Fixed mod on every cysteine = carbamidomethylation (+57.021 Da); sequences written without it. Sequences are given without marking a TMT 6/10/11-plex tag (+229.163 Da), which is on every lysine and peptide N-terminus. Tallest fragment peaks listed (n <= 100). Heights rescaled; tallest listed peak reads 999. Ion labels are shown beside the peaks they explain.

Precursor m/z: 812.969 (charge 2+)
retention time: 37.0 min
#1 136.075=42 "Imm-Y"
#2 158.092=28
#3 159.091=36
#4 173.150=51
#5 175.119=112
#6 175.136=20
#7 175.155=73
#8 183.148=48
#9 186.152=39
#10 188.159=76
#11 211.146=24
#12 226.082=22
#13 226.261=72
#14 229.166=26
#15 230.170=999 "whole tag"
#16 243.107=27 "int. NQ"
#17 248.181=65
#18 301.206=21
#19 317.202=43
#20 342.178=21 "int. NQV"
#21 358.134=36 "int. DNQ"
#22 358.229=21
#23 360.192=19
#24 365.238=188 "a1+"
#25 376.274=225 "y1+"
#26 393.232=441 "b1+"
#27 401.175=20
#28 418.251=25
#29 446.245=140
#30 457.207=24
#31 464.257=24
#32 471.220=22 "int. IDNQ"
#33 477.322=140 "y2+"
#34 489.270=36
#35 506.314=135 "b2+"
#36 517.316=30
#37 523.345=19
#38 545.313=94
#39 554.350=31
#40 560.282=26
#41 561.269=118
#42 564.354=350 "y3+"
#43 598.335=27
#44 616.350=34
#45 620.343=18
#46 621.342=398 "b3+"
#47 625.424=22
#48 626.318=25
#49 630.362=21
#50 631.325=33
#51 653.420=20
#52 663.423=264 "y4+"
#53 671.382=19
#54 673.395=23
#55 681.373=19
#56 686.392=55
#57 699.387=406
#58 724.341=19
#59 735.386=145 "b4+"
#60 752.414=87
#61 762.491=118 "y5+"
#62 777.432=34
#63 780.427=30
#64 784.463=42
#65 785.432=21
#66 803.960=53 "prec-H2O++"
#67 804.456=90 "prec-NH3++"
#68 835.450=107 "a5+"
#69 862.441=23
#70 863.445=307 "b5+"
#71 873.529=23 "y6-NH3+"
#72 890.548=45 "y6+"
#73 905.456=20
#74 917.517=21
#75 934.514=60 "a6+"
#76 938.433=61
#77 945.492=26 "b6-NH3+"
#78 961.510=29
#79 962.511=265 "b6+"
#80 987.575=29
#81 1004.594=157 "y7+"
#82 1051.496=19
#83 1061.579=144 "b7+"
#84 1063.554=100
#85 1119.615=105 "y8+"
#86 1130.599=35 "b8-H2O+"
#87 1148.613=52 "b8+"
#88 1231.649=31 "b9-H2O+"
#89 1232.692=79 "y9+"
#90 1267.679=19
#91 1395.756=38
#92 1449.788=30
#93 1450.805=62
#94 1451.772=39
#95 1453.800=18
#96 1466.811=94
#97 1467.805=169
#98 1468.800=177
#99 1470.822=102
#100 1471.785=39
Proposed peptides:
1) YIDNQVVSTK | near certain
Modifications: only the fixed ones | Elemental formula: C67[13C]8H123N15[15N]2O22 | Monoisotopic mass: 1623.9238 Da | Matched intensity: 60% | Bond coverage: 9 of 9 | Source protein: CUE domain-containing protein 2 (CUEDC2, Q9H467) | Observed mass: 1623.923 Da

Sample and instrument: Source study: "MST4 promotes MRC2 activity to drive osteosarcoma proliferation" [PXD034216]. In terms of species, the sample is from Homo sapiens. Sample details: strain: SaOS-2; material: osteosarcoma cells; tmt mix: MST4 overexpression and empty vector control, three replicates each. The peptides come from proteins digested with trypsin. MS2 spectra: HCD, acquired on Orbitrap Fusion.